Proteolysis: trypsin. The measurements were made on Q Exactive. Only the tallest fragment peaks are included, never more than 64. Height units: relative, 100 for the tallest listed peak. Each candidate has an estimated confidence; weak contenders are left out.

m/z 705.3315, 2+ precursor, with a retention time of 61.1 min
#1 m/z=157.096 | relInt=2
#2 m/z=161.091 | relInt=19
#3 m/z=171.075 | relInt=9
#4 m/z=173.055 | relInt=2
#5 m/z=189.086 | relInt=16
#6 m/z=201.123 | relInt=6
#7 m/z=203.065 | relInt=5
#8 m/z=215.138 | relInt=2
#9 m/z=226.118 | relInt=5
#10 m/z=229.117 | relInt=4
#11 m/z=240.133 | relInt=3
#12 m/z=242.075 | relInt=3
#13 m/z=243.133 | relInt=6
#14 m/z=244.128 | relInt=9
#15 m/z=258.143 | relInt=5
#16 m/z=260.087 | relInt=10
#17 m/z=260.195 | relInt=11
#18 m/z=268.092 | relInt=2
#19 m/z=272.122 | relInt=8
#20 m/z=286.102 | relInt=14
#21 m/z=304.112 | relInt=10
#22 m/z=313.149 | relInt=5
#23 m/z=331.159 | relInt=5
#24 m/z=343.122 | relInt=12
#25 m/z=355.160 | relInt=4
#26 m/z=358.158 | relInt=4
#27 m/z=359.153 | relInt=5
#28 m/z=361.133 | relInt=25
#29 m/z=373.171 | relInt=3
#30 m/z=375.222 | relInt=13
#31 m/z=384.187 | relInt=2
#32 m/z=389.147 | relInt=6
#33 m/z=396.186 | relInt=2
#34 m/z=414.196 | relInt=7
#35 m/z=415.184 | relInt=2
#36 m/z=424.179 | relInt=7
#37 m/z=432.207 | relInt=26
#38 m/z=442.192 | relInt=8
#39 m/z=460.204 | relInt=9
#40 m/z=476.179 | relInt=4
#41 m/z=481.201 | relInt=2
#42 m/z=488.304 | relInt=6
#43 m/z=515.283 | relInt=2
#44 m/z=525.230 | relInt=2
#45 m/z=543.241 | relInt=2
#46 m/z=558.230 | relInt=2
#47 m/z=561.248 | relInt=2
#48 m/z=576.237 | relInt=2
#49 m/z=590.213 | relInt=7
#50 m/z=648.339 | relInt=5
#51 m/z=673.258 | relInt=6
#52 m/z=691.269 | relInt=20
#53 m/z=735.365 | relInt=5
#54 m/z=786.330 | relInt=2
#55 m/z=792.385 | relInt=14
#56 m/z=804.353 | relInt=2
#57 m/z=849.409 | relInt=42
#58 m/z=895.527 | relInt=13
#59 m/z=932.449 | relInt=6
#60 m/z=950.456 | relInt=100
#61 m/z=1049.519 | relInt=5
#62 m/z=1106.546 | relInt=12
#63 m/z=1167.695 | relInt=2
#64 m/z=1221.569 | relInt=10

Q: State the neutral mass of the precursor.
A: That works out to 1408.648 Da: (m/z − 1.00728) × 2.

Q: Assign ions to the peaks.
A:
- 260.195: y2 +IK
- 375.222: y3 +D
- 488.304: y4 +L
- 792.385: y7 +NSC
- 849.409: y8 +G
- 950.456: y9 +T
- 1049.519: y10 +V
- 1106.546: y11 +G
- 1221.569: y12 +D
- 189.086: b2 +TS
- 304.112: b3 +D
- 361.133: b4 +G
- 460.204: b5 +V
- 561.248: b6 +T
- 932.449: y9-H2O
- 171.075: b2-H2O
- 286.102: b3-H2O
- 343.122: b4-H2O
- 442.192: b5-H2O
- 543.241: b6-H2O
- 161.091: a2
- 432.207: a5
- 157.096: int GV
- 173.055: int DG
- 201.123: int VT
- 203.065: int SD
- 229.117: int LD
- 240.133: int GVT-H2O
- 242.075: int SDG-H2O
- 258.143: int GVT
- 260.087: int SDG
- 272.122: int DGV
- 359.153: int SDGV
- 373.171: int DGVT

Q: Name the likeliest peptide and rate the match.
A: TSDGVTGNSCLDIK (99%)